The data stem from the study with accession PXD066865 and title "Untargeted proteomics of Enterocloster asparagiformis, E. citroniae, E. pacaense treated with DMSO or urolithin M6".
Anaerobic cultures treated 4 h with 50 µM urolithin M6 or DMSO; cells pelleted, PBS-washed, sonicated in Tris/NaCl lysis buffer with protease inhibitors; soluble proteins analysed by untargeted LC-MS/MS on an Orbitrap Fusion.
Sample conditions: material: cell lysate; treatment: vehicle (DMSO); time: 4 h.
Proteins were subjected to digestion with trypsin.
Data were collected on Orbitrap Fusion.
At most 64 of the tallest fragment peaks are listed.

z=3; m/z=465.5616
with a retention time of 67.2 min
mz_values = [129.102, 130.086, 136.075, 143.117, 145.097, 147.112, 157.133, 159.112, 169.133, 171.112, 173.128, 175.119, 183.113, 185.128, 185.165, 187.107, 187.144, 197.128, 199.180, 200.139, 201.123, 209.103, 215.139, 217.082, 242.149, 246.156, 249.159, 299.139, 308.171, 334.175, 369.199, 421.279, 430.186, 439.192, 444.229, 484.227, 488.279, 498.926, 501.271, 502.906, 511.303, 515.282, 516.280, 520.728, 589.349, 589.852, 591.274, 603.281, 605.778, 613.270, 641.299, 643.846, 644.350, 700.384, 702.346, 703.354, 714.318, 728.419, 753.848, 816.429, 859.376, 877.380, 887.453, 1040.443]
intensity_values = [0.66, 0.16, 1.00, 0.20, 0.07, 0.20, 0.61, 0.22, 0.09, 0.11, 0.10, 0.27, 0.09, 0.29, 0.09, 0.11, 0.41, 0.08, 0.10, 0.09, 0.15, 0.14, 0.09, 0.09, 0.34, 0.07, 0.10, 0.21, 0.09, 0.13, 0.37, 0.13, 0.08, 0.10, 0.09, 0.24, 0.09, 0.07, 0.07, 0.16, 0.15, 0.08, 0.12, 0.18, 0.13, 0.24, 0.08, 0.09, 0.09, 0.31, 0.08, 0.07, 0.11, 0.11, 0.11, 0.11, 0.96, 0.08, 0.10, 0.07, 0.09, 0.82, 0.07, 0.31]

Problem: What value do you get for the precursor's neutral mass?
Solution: A neutral mass of 1393.663 Da follows from (m/z − 1.00728) × 3.

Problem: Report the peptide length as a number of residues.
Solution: The peptide has 12 residues.

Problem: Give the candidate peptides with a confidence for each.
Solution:
* LAGLYYTEDGHR (near certain)

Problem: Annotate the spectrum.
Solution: immonium Y at 136.08; GL-CO internal at 143.12; a(2) at 157.13; GL internal at 171.11; y(1) at 175.12; b(2) at 185.13; b(3) at 242.15; GLY internal at 334.18; y(3) at 369.20; y(7)-H2O²⁺ at 430.19; y(7)²⁺ at 439.19; y(4) at 484.23; y(8)²⁺ at 520.73; y(10)²⁺ at 605.78; y(5) at 613.27; y(11)²⁺ at 641.30; y(6) at 714.32; y(7)-H2O at 859.38; y(7) at 877.38; y(8) at 1040.44

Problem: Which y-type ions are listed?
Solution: y1, y3, y4, y5, y6, y7, y8, y10 and y11.